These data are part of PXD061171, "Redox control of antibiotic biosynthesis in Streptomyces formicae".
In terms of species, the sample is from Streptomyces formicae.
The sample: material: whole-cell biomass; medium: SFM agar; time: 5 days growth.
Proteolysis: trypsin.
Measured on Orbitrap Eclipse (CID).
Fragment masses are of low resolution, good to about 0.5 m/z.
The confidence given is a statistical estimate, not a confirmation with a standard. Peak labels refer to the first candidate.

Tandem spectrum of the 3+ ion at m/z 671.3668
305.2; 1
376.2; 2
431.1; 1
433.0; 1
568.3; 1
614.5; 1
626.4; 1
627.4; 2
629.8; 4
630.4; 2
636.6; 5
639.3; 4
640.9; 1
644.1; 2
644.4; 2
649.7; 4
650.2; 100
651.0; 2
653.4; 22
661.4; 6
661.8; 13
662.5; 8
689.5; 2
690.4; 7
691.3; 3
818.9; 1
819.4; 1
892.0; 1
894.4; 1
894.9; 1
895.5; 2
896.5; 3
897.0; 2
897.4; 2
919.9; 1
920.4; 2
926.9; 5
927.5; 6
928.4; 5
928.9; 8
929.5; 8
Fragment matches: b5 at 690.4, b9 2+ at 661.4
Match: (tmtpro)-AAGADGAAK(tmtpro)PNM(ox)GTR (strong, 90%)
Molecular formula: C71[13C]14H144N22[15N]4O27S
Calculated monoisotopic mass: 2011.0766 Da
Precursor mass error: +1.0 ppm
Matched intensity: 5%
Taxon: Streptomyces formicae
Measured neutral mass: 2011.079 Da
Residues the ladder does not order: A1-D5, G6-K9, P10-R15